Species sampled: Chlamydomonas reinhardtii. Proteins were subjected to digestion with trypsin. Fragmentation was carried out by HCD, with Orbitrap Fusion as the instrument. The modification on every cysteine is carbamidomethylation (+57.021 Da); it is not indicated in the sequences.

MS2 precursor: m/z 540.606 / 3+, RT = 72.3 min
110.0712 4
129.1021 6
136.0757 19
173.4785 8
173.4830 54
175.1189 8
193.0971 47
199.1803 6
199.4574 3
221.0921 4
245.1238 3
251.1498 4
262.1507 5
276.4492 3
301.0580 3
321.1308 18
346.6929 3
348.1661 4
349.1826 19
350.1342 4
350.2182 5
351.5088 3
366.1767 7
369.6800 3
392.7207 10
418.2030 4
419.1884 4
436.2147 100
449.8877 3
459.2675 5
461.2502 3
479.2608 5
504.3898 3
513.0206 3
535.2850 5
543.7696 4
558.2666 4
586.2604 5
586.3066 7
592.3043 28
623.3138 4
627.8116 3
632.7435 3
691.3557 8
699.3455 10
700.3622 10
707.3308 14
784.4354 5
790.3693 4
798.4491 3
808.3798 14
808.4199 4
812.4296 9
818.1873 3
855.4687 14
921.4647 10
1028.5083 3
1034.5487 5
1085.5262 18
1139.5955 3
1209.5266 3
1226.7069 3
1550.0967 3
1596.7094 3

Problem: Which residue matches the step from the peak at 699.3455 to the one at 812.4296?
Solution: Peak-to-peak difference 113.0841; matches leucine or isoleucine (L/I), residue mass 113.0841.

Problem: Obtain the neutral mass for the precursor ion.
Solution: First m/z − 1.00728, then × 3: 1618.796 Da.

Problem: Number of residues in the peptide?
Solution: Number of residues: 15.

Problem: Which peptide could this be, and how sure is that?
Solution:
1. GYEVHLLTDGVSSSR (confidence 0.99)

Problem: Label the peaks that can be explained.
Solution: 175.1189 [y1+] | 262.1507 [y2+] | 349.1826 [y3+] | 436.2147 [y4+] | 535.2850 [y5+] | 592.3043 [y6+] | 707.3308 [y7+] | 808.3798 [y8+] | 921.4647 [y9+] | 1034.5487 [y10+] | 586.3066 [y11++] | 700.3622 [y13++] | 221.0921 [b2+] | 350.1342 [b3+] | 586.2604 [b5+] | 699.3455 [b6+] | 812.4296 [b7+] | 1028.5083 [b9+] | 1085.5262 [b10+] | 245.1238 [y2-NH3+] | 418.2030 [y4-H2O+] | 419.1884 [y4-NH3+] | 790.3693 [y8-H2O+] | 691.3557 [y13-H2O++] | 193.0971 [a2+] | 558.2666 [a5+] | 784.4354 [a7+] | 251.1498 [internal HL] | 348.1661 [internal EVH-H2O] | 350.2182 [internal VHL] | 366.1767 [internal EVH] | 479.2608 [internal EVHL] | 110.0712 [immonium H] | 136.0757 [immonium Y]

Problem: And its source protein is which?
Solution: Isochorismatase-like domain-containing protein (CHLRE_09g403034v5, A0A2K3DF63), residues 129 to 143.